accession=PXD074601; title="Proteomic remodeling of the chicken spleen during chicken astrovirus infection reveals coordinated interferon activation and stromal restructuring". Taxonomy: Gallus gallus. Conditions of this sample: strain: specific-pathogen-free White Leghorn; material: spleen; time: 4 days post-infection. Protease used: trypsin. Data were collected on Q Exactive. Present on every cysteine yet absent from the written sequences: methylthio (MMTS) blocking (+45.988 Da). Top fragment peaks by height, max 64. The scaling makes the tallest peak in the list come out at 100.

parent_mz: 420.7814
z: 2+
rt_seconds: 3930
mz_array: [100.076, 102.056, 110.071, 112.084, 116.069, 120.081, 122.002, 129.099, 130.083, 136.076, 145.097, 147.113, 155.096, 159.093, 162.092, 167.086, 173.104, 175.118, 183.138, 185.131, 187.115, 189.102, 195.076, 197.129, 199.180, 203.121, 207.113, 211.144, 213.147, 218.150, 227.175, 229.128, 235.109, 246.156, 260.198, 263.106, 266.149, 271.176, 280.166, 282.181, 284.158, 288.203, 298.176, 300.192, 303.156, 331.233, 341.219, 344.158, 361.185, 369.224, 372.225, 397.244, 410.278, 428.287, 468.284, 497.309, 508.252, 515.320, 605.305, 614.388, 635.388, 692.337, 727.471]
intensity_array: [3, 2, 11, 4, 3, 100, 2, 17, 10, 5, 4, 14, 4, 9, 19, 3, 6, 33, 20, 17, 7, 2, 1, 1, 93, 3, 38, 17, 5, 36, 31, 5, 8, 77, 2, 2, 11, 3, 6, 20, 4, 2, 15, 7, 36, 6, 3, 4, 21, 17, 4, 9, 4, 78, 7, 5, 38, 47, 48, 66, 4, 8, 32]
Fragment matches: y1+ +K = 147.113 | y2+ +A = 218.150 | y3+ +L = 331.233 | y4+ +P = 428.287 | y5+ +S = 515.320 | y6+ +V = 614.388 | y7+ +L = 727.471 | b2+ +IL = 227.175 | y4-H2O+ = 410.278 | y5-H2O+ = 497.309 | a2+ = 199.180 | int SPL-H2O = 280.166 | int PLA = 282.181 | int SPL = 298.176 | int LVS = 300.192 | int LVSP = 397.244
Best hit: ILVSPLAK (very high)
PTMs: none | Elemental formula: C40H73N9O10 | Calculated mass: 839.5480 Da | Error: +0.2 ppm | Share of listed intensity explained: 42% | Bonds covered: 7 of 7 | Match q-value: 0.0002 | Neutral mass: 839.548 Da | Order not fixed by the main ion series: none